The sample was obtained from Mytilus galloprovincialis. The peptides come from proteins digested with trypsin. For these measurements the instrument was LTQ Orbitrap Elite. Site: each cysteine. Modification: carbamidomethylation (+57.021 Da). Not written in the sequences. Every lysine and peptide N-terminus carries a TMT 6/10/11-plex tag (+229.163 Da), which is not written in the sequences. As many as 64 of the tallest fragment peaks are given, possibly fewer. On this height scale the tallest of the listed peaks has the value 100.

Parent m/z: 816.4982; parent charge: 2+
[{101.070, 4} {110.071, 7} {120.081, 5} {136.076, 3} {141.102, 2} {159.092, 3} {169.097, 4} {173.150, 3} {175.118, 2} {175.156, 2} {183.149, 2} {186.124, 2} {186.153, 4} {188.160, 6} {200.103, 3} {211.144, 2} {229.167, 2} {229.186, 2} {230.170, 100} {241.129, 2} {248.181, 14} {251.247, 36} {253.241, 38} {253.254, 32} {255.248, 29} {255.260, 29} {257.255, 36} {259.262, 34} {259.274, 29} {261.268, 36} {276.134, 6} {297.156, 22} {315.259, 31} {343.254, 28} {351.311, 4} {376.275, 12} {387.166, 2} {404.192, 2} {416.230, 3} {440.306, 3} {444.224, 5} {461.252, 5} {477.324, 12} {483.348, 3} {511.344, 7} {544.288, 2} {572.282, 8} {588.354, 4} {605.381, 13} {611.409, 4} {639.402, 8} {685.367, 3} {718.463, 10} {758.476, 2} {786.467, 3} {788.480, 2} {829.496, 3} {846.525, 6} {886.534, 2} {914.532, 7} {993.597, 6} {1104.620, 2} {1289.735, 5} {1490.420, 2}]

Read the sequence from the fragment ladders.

The precursor is at m/z 816.4982, its charge is 2+, and its neutral mass is 1630.982 Da.

The y ions, taken from the C-terminus, build up from water plus a proton (19.018):
y1 376.275: +357.257 = K(+229.16)
y2 477.324: +101.049 = T
y3 605.381: +128.057 = Q
y4 718.463: +113.082 = L/I
y5 846.525: +128.062 = Q
y6 993.597: +147.072 = F
y? 1289.735: +296.138 = an unresolved gap
The last y ion falls 342.25 short of MH+, which corresponds to L/I with the terminal +229.16

Start at 1.007 (a proton) and follow the b series from the N-terminus:
b1 343.254: +342.247 = L/I with the terminal +229.16
b2 440.306: +97.052 = P
b3 511.344: +71.038 = A
b4 639.402: +128.058 = Q
b5 786.467: +147.065 = F
b6 914.532: +128.065 = Q

With a calculated mass of 1630.981 Da, LPAQFQIQTK is the matched peptide. The masses do not tell L from I, so that choice is not read from the ladders.

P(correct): 99%
Marked peaks: 101.070 [imm(Q)], 120.081 [imm(F)], 230.170 [tag ion], 297.156 [int PAQ], 315.259 [a1], 343.254 [b1], 376.275 [y1], 404.192 [int QFQ], 440.306 [b2], 444.224 [int PAQF], 477.324 [y2], 483.348 [a3], 511.344 [b3], 572.282 [int PAQFQ], 588.354 [y3-NH3], 605.381 [y3], 611.409 [a4], 639.402 [b4], 685.367 [int PAQFQI], 718.463 [y4], 758.476 [a5], 786.467 [b5], 829.496 [y5-NH3], 846.525 [y5], 886.534 [a6], 914.532 [b6], 993.597 [y6], 1104.620 [y7-NH3], 1289.735 [y9]